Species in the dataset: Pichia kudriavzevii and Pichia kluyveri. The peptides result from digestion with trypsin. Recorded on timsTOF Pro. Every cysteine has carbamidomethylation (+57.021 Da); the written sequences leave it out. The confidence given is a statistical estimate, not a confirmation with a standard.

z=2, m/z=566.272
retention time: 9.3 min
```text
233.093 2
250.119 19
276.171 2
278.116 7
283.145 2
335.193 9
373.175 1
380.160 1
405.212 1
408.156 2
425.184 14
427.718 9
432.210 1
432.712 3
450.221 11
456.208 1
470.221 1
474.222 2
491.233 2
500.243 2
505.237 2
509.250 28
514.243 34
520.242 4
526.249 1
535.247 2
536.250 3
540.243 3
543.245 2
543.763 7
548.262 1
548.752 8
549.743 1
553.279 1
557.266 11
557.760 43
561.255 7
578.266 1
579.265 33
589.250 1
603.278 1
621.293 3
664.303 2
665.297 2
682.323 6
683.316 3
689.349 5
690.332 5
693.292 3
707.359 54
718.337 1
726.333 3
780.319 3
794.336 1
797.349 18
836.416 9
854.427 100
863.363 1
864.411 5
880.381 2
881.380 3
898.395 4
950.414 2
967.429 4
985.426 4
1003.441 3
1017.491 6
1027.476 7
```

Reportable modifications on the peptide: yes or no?
No, none to report.

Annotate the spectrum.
{"a2": 250.119, "FK internal": 276.171, "b2": 278.116, "y3": 335.193, "KED internal": 373.175, "FKE internal": 405.212, "b3-NH3": 408.156, "b3": 425.184, "y7++": 427.718, "y4-H2O": 432.210, "y4": 450.221, "KEDT internal": 474.222, "y8-H2O++": 500.243, "y8++": 509.250, "FKED internal": 520.242, "b4-NH3": 536.250, "b4": 553.279, "parent-H2O++": 557.266, "parent-NH3++": 557.760, "y5-H2O": 561.255, "y5": 579.265, "b5-NH3": 665.297, "b5": 682.323, "y6-H2O": 689.349, "y6-NH3": 690.332, "y6": 707.359, "b6-NH3": 780.319, "b6": 797.349, "y7-H2O": 836.416, "y7": 854.427, "b7-H2O": 880.381, "b7": 898.395, "b8": 985.426, "y8": 1017.491}

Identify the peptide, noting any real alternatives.
NYFKEDTSK [confident]

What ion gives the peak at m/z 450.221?
The signal at m/z 450.221 is annotated y4: the last 4 residues (DTSK), charge 1+.

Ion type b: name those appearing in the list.
b2, b3, b4, b5, b6, b7 and b8.

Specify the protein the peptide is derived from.
chitinase (JL09_g2767, A0A099P1F8, Pichia kudriavzevii), residues 171 to 179 (shared; other genes: 3).

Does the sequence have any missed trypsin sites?
The number of missed sites is 1: after K4.